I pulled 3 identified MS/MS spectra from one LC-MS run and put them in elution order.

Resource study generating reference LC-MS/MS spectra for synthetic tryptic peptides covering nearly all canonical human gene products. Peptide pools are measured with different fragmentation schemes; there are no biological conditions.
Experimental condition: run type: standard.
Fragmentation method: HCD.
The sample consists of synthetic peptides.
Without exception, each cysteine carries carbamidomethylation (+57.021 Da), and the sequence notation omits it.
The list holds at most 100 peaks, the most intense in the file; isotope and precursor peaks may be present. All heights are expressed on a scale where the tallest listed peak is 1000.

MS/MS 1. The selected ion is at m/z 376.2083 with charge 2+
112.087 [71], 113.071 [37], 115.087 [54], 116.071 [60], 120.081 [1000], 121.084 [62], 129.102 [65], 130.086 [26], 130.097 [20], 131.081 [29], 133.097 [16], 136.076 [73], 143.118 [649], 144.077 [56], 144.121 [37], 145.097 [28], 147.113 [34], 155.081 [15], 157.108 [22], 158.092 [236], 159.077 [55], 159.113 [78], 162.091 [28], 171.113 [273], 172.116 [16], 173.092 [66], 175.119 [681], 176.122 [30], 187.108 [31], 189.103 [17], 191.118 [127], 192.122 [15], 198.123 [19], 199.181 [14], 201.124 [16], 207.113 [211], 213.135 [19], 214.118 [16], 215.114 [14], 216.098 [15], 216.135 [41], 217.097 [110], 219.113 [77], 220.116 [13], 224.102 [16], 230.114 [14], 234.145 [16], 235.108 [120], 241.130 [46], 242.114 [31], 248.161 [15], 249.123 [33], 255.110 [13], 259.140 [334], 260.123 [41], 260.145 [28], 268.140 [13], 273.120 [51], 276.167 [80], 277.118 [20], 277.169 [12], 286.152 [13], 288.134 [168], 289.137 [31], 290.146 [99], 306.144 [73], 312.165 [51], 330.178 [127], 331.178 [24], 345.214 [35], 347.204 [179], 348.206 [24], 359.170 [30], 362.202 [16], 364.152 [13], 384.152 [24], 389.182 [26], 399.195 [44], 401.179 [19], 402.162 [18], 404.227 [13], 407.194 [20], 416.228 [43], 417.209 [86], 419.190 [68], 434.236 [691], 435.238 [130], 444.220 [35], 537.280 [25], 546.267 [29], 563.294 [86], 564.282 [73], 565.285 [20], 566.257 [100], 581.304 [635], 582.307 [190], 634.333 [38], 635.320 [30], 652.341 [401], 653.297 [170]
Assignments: imm(F) at 120.081, y(4) at 434.236, y(1) at 175.119, a(2) at 143.118, y(5) at 581.304, y(6) at 652.341, y(2)-NH3 at 259.140, b(2) at 171.113, y(1)-NH3 at 158.092, int. FS-CO at 207.113, y(5) isotope at 582.307, y(3) at 347.204, int. AFS-H2O at 288.134, y(4) isotope at 435.238, y(3)-NH3 at 330.178, int. AF-CO at 191.118, int. FS at 235.108, int. FS-H2O at 217.097, y(4)-NH3 at 417.209, y(5)-H2O at 563.294, y(2) at 276.167, int. AF at 219.113, int. AFS at 306.144, y(5)-NH3 at 564.282, imm(R-NH3) at 112.087, int. AT at 173.092, imm(F) isotope at 121.084, int. SA at 159.077, y(4)-H2O at 416.228, int. SAT at 260.123, y(6)-H2O at 634.333, a(2) isotope at 144.121, int. AFS-H2O isotope at 289.137, int. SAT-H2O at 242.114, y(1) isotope at 176.122, y(6)-NH3 at 635.320, int. SA-CO at 131.081, y(2)-NH3 isotope at 260.145, int. AT-CO at 145.097, y(3)-NH3 isotope at 331.178, y(3) isotope at 348.206, y(1)-H2O at 157.108, int. FSAT at 407.194, y(5)-NH3 isotope at 565.285, b(2) isotope at 172.116, int. AF-CO isotope at 192.122, int. AT-H2O at 155.081, int. AF isotope at 220.116, y(2) isotope at 277.169
Top candidate: VAFSATR
Probability correct: 99%
PTMs: none

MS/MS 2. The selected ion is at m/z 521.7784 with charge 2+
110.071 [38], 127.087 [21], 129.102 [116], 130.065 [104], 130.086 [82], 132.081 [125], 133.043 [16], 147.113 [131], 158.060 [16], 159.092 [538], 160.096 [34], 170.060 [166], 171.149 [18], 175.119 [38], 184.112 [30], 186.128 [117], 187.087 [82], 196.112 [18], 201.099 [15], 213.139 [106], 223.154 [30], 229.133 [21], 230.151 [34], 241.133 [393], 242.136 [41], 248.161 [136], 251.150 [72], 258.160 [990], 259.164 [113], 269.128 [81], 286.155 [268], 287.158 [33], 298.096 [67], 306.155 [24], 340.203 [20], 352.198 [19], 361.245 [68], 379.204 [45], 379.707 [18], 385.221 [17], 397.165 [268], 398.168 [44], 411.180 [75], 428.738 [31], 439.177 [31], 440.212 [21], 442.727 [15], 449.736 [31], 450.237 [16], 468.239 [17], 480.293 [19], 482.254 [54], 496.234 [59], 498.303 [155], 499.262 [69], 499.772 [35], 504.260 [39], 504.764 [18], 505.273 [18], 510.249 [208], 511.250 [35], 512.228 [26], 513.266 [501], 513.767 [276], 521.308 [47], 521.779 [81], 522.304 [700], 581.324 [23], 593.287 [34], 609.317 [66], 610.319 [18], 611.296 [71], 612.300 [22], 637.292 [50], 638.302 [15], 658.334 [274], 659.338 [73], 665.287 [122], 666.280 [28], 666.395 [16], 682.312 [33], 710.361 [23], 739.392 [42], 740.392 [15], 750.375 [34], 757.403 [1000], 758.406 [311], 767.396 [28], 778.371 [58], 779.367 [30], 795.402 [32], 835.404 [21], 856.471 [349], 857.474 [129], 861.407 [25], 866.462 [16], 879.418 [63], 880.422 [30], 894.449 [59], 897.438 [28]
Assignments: y(6) at 757.403, a(2) at 258.160, imm(W) at 159.092, parent-NH3++ at 513.266, y(7) at 856.471, y(6) isotope at 758.406, parent-NH3++ isotope at 513.767, y(5) at 658.334, int. VCH at 397.165, b(2) at 286.155, int. VCHI at 510.249, y(4) at 498.303, y(2) at 248.161, y(1) at 147.113, y(7) isotope at 857.474, y(1)-H2O at 129.102, a(2) isotope at 259.164, y(1)-NH3 at 130.086, parent++ at 521.779, int. CHI at 411.180, y(5) isotope at 659.338, int. HI at 251.150, y(3) at 361.245, int. CH at 298.096, int. VVCH at 496.234, y(6)++ at 379.204, int. VCH isotope at 398.168, y(6)-H2O at 739.392, imm(H) at 110.071, int. VCHI isotope at 511.250, imm(W) isotope at 160.096, y(2)-H2O at 230.151, b(5) at 682.312, b(2) isotope at 287.158, b(6) at 795.402, y(7)++ at 428.738, int. HI-CO at 223.154, int. CHIT at 512.228, y(4)-H2O at 480.293, int. HIT at 352.198, y(6)++ isotope at 379.707, b(3) at 385.221, imm(C(cam)) at 133.043, y(6)-H2O isotope at 740.392
Top candidate: WVVCHITK
Probability correct: 99%
PTMs: only the fixed ones

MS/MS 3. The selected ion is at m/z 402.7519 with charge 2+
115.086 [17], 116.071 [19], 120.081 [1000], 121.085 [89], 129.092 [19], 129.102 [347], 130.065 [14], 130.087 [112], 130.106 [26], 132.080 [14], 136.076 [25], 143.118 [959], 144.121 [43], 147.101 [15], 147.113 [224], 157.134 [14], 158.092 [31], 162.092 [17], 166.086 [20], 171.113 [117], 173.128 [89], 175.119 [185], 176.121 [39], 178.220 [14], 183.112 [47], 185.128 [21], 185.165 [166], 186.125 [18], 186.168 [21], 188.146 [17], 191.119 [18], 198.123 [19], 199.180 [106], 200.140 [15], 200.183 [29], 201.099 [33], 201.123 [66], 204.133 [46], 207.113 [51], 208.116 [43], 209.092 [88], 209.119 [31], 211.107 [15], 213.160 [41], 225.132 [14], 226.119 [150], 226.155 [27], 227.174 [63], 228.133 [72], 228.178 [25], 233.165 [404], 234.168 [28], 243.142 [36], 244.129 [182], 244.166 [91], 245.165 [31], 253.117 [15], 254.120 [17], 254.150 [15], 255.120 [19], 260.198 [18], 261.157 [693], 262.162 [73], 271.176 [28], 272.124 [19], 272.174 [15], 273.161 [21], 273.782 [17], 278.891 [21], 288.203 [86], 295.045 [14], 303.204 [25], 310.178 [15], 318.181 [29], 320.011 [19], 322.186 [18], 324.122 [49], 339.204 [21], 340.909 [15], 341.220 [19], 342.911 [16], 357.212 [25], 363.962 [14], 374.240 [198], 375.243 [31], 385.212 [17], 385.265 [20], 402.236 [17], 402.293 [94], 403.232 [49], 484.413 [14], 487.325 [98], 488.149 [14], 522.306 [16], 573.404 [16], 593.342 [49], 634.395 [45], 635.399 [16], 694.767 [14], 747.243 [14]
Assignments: imm(F) at 120.081, a(2) at 143.118, y(2) at 261.157, y(1)-H2O at 129.102, y(1) at 147.113, y(3) at 374.240, y(2)-NH3 at 244.129, b(2) at 171.113, y(1)-NH3 at 130.087, int. LI-CO at 199.180, y(4) at 487.325, y(4)++ at 244.166, imm(F) isotope at 121.085, y(2) isotope at 262.162, int. IN at 228.133, int. LI at 227.174, y(5) at 634.395, a(2) isotope at 144.121, y(3) isotope at 375.243, int. LI-CO isotope at 200.183, b(3) at 318.181, y(1)-H2O isotope at 130.106, y(3)-NH3 at 357.212, int. LI isotope at 228.178, int. LIN at 341.220, y(5) isotope at 635.399, int. IN-CO at 200.140
Top candidate: GIFLINK
Probability correct: 95%
PTMs: none